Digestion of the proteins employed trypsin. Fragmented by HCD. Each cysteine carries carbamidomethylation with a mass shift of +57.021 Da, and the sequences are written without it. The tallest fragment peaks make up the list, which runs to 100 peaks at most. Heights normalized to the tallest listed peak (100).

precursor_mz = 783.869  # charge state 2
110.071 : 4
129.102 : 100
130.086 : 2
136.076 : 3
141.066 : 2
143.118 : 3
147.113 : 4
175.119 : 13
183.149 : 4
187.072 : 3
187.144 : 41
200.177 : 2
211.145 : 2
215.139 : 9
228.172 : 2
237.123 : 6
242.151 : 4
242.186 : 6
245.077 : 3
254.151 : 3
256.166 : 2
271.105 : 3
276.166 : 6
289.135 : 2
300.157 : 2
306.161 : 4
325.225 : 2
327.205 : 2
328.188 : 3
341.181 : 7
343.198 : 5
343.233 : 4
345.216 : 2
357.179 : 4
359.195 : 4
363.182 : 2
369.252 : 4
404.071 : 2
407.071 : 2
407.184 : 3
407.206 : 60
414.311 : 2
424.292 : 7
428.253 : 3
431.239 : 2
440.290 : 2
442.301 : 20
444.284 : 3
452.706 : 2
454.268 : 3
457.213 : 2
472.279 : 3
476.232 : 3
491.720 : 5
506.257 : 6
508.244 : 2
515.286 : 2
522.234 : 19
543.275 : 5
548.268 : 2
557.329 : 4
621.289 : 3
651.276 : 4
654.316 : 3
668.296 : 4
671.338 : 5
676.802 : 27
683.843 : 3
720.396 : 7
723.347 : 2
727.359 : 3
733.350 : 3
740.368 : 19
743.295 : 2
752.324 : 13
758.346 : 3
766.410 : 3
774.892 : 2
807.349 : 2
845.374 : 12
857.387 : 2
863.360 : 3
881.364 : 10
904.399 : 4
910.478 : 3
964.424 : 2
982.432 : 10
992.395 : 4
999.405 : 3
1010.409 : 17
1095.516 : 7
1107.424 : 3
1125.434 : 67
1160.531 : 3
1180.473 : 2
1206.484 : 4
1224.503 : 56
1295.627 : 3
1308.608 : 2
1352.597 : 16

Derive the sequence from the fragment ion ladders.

Taking the precursor at m/z 783.869 with its charge of 2+, we get a neutral mass of 1565.723 Da.

y ladder as read from the C-terminus, with water plus a proton (19.018) as the base:
y1 175.119: +156.101 = R
y2 306.161: +131.042 = M
y3 407.206: +101.045 = T
y4 522.234: +115.028 = a gap consistent with D
y5 651.276: +129.042 = E
y6 752.324: +101.048 = T
y7 881.364: +129.040 = E
y8 1010.409: +129.045 = E
y9 1125.434: +115.025 = D
y10 1224.503: +99.069 = V
y11 1352.597: +128.094 = K
Interval from the last y ion to the full peptide (MH+): 214.13 = a gap, perhaps L/I + T

b series, reading in from the N-terminus, initial value a proton (1.007):
b2 215.139: +214.132 = a gap, perhaps L/I + T
b3 343.233: +128.094 = K
b4 442.301: +99.068 = V
b5 557.329: +115.028 = D
b(n) 1160.531: +603.202 = an unread stretch
Delta (MH+ - H2O - last b): 388.19 = an unread stretch

Partial sequence: <214.132>KVDEETE<115.028>TMR.

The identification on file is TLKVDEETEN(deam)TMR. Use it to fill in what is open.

TL weighs 214.132, for the gap of 214.132.
N(deam) weighs 115.027, for the gap of 115.028.
The peptide's calculated mass is 1565.724 Da.

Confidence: almost certain, 99%
Interpreted peaks: 175.119 = y1; 187.144 = a2; 200.177 = int KV-CO; 215.139 = b2; 228.172 = int KV; 242.186 = int LK; 245.077 = int DE; 289.135 = y2-NH3; 306.161 = y2; 325.225 = b3-H2O; 343.198 = int KVD; 343.233 = b3; 407.206 = y3; 424.292 = b4-H2O; 442.301 = b4; 522.234 = y4; 557.329 = b5; 651.276 = y5; 668.296 = y11-NH3^2; 676.802 = y11^2; 733.350 = y12^2; 752.324 = y6; 863.360 = y7-H2O; 881.364 = y7; 992.395 = y8-H2O; 1010.409 = y8; 1107.424 = y9-H2O; 1125.434 = y9; 1160.531 = b10; 1206.484 = y10-H2O; 1224.503 = y10; 1352.597 = y11